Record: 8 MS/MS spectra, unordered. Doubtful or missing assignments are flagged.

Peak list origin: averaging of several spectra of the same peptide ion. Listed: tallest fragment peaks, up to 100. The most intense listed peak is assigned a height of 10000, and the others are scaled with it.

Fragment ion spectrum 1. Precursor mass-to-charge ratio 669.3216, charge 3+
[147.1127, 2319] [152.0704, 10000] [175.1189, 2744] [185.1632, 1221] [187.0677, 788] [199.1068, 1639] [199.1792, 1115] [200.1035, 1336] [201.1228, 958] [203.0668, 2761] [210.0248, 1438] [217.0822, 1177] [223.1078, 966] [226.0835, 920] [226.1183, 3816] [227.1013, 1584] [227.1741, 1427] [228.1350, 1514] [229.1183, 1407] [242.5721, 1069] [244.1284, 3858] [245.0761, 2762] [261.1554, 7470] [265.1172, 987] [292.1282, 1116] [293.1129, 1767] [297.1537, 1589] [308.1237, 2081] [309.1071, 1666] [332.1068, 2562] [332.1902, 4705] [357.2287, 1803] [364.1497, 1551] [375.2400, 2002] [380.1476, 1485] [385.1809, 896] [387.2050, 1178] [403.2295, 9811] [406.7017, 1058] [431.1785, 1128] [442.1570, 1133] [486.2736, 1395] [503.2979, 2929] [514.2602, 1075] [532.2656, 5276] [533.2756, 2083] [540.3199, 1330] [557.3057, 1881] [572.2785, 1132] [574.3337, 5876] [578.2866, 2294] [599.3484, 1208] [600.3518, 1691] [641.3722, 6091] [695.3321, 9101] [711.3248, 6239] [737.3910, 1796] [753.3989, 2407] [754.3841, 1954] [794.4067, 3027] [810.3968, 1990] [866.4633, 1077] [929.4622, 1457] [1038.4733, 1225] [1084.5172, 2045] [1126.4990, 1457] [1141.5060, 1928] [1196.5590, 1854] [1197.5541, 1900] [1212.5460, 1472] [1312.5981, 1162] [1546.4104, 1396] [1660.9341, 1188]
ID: KFVQAYQS[+15.9949]DEVYEAANK [99%]
PTMs: oxidation on S8
Monoisotopic mass: 2004.9429 Da
Bond coverage: 13 of 16
From protein: D-methionine-binding lipoprotein MetQ (metQ, P28635)
Order not shown by the fragments: K1-V3, D9-E10
Peak annotations: 147.1127: y1 | 261.1554: y2 | 332.1902: y3 | 403.2295: y4 | 532.2656: y5 | 695.3321: y6 | 794.4067: y7 | 1038.4733: y9 | 1141.5060: y10 | 375.2400: b3 | 503.2979: b4 | 574.3337: b5 | 737.3910: b6 | 1212.5460: b10 | 244.1284: y2-17 | 514.2602: y5-18 | 357.2287: b3-18 | 486.2736: b4-17 | 557.3057: b5-17 | 200.1035: internal QA | 201.1228: internal EV-28 | 217.0822: internal DE-28 | 228.1350: internal VQ | 229.1183: internal EV | 245.0761: internal DE | 265.1172: internal YE-28 | 292.1282: internal YQ | 293.1129: internal YE | 364.1497: internal YEA | 533.2756: y5 M+1

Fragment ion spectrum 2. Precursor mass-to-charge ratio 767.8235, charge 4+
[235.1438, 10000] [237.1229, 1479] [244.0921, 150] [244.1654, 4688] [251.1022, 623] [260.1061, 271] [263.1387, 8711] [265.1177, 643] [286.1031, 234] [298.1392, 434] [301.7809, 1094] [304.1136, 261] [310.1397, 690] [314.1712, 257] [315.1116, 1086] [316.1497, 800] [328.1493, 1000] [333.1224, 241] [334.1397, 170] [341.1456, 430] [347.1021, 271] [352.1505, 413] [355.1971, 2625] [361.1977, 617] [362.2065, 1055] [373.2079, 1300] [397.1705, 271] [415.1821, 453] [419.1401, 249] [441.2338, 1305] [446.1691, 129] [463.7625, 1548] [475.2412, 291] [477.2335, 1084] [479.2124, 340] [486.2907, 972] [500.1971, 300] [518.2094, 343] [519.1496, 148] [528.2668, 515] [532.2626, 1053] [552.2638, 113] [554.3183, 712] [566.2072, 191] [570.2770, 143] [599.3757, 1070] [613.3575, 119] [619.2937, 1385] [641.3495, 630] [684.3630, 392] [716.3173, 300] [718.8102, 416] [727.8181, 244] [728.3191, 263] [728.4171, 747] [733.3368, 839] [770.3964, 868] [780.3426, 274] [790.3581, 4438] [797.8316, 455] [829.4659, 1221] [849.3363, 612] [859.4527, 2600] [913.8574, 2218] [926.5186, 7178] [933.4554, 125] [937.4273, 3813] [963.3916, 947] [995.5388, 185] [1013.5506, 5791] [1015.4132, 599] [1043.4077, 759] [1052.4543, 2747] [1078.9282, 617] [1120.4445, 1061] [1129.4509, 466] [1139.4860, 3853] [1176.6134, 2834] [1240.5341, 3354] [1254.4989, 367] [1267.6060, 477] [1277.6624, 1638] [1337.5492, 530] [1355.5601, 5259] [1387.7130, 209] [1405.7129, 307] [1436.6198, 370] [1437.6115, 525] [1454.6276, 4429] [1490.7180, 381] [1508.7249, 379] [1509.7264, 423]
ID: C[+57.0215]KAPDQY[+79.9663]GDNCEVCGATYSPTELIEPK [99%]
PTMs: carbamidomethylation on C1 and phosphorylation on Y7
Monoisotopic mass: 3067.2650 Da
Bond coverage: 13 of 26
Order not shown by the fragments: K2-V13, G15-A16, P26-K27
Peak annotations: 244.1654: y2 | 373.2079: y3 | 486.2907: y4 | 599.3757: y5 | 728.4171: y6 | 829.4659: y7 | 926.5186: y8 | 463.7625: y8^2 | 1013.5506: y9 | 1176.6134: y10 | 1277.6624: y11 | 1405.7129: y13 | 1508.7249: y14 | 1454.6276: y26^2 | 727.8181: y26^4 | 355.1971: y3-18 | 995.5388: y9-18 | 1387.7130: y13-18 | 1490.7180: y14-18 | 237.1229: internal TY-28 | 244.0921: internal DQ | 251.1022: internal YS | 260.1061: internal VCG | 265.1177: internal TY | 310.1397: internal PTE-18 | 328.1493: internal PTE | 333.1224: internal CGAT | 334.1397: internal TYS-18 | 341.1456: internal PDQ | 347.1021: internal NCE | 352.1505: internal TYS | 415.1821: internal SPTE | 441.2338: internal PTEL | 446.1691: internal NCEV | 554.3183: internal PTELI | 1509.7264: y14 M+1

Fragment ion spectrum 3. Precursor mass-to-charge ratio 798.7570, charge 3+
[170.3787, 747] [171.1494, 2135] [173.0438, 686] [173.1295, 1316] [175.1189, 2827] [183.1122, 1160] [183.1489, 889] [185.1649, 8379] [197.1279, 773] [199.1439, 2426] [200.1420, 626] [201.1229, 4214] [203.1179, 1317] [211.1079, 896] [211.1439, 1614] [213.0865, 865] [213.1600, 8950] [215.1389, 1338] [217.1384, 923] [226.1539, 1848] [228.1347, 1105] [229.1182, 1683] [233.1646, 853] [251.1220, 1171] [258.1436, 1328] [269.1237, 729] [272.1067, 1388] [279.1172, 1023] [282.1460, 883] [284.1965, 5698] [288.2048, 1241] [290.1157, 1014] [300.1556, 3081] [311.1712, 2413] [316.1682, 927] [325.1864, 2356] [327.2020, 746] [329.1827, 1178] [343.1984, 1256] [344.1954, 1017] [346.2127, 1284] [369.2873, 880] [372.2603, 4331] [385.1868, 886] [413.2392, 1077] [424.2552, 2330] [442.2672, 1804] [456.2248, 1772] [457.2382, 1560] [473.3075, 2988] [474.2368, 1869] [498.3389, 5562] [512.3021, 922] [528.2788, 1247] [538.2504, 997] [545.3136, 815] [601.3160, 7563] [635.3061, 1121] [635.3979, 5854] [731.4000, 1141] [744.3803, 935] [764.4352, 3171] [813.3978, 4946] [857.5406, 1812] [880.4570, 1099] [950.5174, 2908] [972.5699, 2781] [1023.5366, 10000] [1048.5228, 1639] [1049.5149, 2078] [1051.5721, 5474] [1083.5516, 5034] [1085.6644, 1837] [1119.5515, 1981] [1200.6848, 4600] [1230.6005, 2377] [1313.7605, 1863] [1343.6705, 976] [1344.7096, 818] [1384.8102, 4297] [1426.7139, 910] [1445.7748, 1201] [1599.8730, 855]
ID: EVALAREDAQFITWEHPLIR [99%]
PTMs: none
Monoisotopic mass: 2393.2492 Da
Bond coverage: 12 of 19
From protein: RNA polymerase-associated protein RapA (rapA, P60240)
Order not shown by the fragments: E1-V2, A5-Q10, P17-L18
Peak annotations: 175.1189: y1 | 288.2048: y2 | 498.3389: y4 | 635.3979: y5 | 764.4352: y6 | 950.5174: y7 | 1051.5721: y8 | 229.1182: b2 | 300.1556: b3 | 413.2392: b4 | 1083.5516: b10 | 1230.6005: b11 | 1343.6705: b12 | 880.4570: b15^2 | 211.1079: b2-18 | 282.1460: b3-18 | 1426.7139: b13-18 | 201.1229: a2 | 284.1965: internal VAL

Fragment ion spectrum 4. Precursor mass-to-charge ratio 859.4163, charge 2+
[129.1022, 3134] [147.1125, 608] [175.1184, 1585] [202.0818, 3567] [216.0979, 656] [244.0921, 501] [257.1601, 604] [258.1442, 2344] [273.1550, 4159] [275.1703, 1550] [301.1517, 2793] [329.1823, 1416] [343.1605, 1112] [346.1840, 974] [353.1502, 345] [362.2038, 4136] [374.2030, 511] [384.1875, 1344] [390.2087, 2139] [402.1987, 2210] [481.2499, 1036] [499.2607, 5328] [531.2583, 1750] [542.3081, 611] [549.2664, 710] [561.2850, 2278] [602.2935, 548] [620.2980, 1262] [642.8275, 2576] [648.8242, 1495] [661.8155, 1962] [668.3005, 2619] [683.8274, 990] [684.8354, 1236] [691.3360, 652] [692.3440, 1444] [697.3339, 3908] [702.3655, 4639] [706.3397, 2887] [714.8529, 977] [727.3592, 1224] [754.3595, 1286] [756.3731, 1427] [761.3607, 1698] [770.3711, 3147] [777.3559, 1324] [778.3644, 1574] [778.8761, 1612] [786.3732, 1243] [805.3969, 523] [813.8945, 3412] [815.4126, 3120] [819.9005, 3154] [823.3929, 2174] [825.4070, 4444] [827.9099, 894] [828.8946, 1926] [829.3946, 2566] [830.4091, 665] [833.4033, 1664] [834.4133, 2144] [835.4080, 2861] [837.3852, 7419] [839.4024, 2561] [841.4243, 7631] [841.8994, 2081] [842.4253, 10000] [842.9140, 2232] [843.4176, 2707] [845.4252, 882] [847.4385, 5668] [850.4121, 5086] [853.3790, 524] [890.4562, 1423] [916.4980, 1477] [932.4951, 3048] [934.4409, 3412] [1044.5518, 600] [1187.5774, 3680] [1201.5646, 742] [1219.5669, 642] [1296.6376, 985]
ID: SGGVTFAARP[+31.9898]QDHSQK [99%]
PTMs: dioxidation on P10
Monoisotopic mass: 1716.8180 Da
Bond coverage: 11 of 15
From protein: Large ribosomal subunit protein uL4 (rplD, P60723)
Order not shown by the fragments: S1-G3, P10-D12
Peak annotations: 147.1125: y1 | 275.1703: y2 | 362.2038: y3 | 499.2607: y4 | 202.0818: b3 | 301.1517: b4 | 402.1987: b5 | 549.2664: b6 | 620.2980: b7 | 691.3360: b8 | 847.4385: b9 | 1219.5669: b12 | 786.3732: b15^2 | 129.1022: y1-18 | 257.1601: y2-18 | 258.1442: y2-17 | 481.2499: y4-18 | 853.3790: y7-18 | 778.8761: y14-17^2 | 384.1875: b5-18 | 531.2583: b6-18 | 602.2935: b7-18 | 830.4091: b9-17 | 1201.5646: b12-18 | 777.3559: b15-18^2 | 273.1550: a4 | 374.2030: a5 | 850.4121: precursor-18^2 | 353.1502: internal HSQ

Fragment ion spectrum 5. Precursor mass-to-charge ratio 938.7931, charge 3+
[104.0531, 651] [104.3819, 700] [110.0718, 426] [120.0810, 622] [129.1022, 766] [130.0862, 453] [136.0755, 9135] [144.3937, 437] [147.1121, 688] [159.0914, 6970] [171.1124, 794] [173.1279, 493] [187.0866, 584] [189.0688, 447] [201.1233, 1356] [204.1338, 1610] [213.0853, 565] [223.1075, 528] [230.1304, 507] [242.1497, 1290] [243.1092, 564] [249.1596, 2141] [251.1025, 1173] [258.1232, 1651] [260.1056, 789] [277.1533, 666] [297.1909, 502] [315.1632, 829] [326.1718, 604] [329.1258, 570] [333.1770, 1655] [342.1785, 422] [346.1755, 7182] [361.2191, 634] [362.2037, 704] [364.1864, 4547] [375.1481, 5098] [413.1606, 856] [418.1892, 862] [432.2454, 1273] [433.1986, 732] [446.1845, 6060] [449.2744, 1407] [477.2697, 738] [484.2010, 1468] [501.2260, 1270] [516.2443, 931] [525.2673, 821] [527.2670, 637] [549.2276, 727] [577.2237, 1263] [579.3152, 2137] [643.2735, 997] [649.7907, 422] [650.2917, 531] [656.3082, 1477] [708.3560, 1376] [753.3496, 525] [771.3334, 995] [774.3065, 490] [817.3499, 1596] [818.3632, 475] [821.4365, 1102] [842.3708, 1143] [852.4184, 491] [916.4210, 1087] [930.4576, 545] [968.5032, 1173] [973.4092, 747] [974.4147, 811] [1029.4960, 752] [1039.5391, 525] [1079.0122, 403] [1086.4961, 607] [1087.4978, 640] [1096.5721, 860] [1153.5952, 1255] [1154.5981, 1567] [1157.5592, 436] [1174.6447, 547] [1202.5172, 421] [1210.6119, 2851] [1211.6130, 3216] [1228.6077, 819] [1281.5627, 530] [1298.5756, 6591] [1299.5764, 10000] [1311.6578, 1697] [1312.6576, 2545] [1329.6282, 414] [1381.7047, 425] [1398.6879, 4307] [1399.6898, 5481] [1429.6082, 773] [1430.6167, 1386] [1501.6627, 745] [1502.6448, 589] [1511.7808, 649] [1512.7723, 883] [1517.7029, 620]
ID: LGAMATINQ[+0.9840]VIDQETAQLVAEEM[+15.9949]GHK [50%] or LGAMATINQVIDQ[+0.9840]ETAQLVAEEM[+15.9949]GHK [20%] or LGAMATIN[+0.9840]QVIDQETAQLVAEEM[+15.9949]GHK [20%]
From protein: Translation initiation factor IF-2 (infB, P0A705)
Peak annotations (top candidate): 147.1121: y1 | 817.3499: y7 | 916.4210: y8 | 1029.4960: y9 | 1157.5592: y10 | 1329.6282: y12 | 1079.0122: y19^2 | 171.1124: b2 | 242.1497: b3 | 1228.6077: b12 | 129.1022: y1-18 | 130.0862: y1-17 | 753.3496: y7-64 | 852.4184: y8-64 | 1311.6578: y12-18 | 656.3082: y12-18^2 | 842.3708: y15-18^2 | 527.2670: b6-18 | 1096.5721: b11-17 | 1210.6119: b12-18 | 1211.6130: b12-17 | 104.0531: immonium M | 110.0718: immonium H | 818.3632: y7 M+1 | 1312.6576: y12-18 M+1

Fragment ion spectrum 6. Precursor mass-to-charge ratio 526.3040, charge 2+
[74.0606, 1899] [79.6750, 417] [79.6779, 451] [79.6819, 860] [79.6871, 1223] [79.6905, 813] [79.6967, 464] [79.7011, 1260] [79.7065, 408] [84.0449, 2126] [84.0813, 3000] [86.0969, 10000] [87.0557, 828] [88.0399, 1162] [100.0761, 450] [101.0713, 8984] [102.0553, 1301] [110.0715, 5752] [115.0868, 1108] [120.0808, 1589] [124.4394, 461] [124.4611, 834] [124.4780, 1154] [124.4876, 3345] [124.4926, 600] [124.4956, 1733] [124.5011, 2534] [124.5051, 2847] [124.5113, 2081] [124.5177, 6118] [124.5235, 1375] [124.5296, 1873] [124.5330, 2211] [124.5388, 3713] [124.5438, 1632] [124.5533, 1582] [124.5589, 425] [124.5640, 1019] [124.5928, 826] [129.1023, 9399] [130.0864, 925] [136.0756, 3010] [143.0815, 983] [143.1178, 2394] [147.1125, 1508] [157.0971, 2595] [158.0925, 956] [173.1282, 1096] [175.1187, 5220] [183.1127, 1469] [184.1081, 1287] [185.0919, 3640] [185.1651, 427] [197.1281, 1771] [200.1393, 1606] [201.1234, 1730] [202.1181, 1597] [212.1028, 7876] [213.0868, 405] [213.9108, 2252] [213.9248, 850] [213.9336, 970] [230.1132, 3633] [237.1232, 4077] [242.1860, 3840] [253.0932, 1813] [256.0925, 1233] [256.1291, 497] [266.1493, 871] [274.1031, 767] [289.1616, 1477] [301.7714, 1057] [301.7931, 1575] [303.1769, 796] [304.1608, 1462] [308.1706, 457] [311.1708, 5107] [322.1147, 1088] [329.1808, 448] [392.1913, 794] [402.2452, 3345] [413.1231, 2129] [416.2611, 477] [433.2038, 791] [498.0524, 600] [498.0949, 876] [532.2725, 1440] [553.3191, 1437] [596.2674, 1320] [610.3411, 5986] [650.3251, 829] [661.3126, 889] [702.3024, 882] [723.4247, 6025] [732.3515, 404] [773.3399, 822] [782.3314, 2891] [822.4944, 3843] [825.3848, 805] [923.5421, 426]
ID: [+57.0215]-ATVLGHIQR [99%]
PTMs: carbamidomethylation on the N-terminus
Monoisotopic mass: 1050.5934 Da
Bond coverage: 8 of 8
From protein: ATP-dependent 6-phosphofructokinase isozyme 1 (pfkA, P0A796)
Order not shown by the fragments: none
Peak annotations: 175.1187: y1 | 303.1769: y2 | 416.2611: y3 | 553.3191: y4 | 610.3411: y5 | 723.4247: y6 | 822.4944: y7 | 923.5421: y8 | 230.1132: b2 | 329.1808: b3 | 158.0925: y1-17 | 212.1028: b2-18 | 311.1708: b3-18 | 101.0713: a1 | 202.1181: a2 | 308.1706: internal LGH | 74.0606: immonium T | 84.0449: immonium Q-17 | 86.0969: immonium L/I | 110.0715: immonium H

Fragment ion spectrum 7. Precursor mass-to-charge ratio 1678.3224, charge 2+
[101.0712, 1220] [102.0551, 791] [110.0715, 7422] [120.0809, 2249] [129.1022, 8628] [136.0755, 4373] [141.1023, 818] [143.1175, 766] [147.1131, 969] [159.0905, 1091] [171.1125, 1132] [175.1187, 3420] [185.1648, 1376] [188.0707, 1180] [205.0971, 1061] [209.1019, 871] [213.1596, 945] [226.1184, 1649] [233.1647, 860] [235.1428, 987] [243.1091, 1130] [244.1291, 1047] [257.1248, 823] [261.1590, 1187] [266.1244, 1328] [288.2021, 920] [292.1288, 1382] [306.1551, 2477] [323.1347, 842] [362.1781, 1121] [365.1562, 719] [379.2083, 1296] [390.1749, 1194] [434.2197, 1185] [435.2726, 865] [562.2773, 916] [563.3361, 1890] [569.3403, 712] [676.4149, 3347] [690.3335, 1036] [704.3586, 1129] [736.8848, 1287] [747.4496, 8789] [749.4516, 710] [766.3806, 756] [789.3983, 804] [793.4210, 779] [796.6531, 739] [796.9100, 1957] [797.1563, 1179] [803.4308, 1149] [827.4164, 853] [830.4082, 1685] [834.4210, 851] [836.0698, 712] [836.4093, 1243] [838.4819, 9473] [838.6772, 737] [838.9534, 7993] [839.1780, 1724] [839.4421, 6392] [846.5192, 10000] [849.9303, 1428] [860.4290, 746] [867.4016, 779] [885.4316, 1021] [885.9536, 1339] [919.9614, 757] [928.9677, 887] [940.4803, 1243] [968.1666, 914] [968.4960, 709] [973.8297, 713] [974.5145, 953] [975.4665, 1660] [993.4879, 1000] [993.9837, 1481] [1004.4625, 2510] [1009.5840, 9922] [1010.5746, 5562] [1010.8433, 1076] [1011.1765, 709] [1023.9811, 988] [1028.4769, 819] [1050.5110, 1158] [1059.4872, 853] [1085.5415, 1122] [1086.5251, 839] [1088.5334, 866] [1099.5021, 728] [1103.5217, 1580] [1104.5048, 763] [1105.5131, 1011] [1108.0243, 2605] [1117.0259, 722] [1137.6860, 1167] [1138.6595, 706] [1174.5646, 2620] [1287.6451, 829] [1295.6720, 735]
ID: PAHQQQVADILC[+57.0215]DPEASENDKYVALQFLR [99%]
PTMs: carbamidomethylation on C12
Monoisotopic mass: 3354.6303 Da
Bond coverage: 18 of 28
Order not shown by the fragments: P1-H3, L11-D13, P14-D20
Peak annotations: 175.1187: y1 | 288.2021: y2 | 435.2726: y3 | 563.3361: y4 | 676.4149: y5 | 747.4496: y6 | 846.5192: y7 | 1009.5840: y8 | 1137.6860: y9 | 940.4803: y16^2 | 306.1551: b3 | 434.2197: b4 | 562.2773: b5 | 690.3335: b6 | 789.3983: b7 | 860.4290: b8 | 975.4665: b9 | 1088.5334: b10 | 141.1023: a2 | 101.0712: immonium Q | 102.0551: immonium E | 110.0715: immonium H | 120.0809: immonium F | 136.0755: immonium Y | 1010.5746: y8 M+1

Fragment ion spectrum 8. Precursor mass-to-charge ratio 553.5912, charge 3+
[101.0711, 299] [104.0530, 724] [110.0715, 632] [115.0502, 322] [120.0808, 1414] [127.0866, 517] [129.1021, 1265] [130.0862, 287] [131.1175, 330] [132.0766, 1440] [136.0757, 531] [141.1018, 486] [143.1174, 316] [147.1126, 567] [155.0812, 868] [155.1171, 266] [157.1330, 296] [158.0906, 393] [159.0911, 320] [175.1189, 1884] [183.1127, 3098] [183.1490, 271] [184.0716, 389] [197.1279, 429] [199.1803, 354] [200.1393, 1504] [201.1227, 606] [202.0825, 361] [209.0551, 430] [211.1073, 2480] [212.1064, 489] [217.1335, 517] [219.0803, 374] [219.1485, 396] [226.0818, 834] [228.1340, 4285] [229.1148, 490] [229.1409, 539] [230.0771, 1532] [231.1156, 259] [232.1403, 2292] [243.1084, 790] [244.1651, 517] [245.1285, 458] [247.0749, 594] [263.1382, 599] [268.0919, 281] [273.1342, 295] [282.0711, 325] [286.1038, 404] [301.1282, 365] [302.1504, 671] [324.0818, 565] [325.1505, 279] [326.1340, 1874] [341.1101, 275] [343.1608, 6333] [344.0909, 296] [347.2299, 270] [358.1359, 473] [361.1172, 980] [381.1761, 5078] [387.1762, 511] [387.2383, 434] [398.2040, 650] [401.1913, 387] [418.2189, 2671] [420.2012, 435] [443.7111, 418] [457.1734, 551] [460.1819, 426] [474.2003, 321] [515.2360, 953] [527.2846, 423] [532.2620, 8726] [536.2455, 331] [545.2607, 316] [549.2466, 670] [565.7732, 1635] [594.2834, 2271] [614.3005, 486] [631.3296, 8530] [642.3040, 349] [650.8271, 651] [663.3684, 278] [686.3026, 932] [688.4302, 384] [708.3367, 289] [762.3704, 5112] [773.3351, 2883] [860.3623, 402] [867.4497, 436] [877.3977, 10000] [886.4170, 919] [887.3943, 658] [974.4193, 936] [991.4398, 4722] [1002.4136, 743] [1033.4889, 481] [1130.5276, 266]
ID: NQ[+0.9840]DLGPFISHEMNR [70%] or N[+0.9840]QDLGPFISHEMNR [30%]
From protein: NADH-quinone oxidoreductase subunit G (nuoG, P33602)
Peak annotations (top candidate): 175.1189: y1 | 420.2012: y3 | 549.2466: y4 | 686.3026: y5 | 387.1762: y6^2 | 443.7111: y7^2 | 1033.4889: y8 | 1130.5276: y9 | 565.7732: y9^2 | 594.2834: y10^2 | 650.8271: y11^2 | 708.3367: y12^2 | 773.3351: b7 | 886.4170: b8 | 158.0906: y1-17 | 642.3040: y11-17^2 | 226.0818: b2-18 | 341.1101: b3-18 | 104.0530: immonium M | 110.0715: immonium H | 120.0808: immonium F

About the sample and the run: The sample was prepared from Escherichia coli. Fragmentation type: HCD.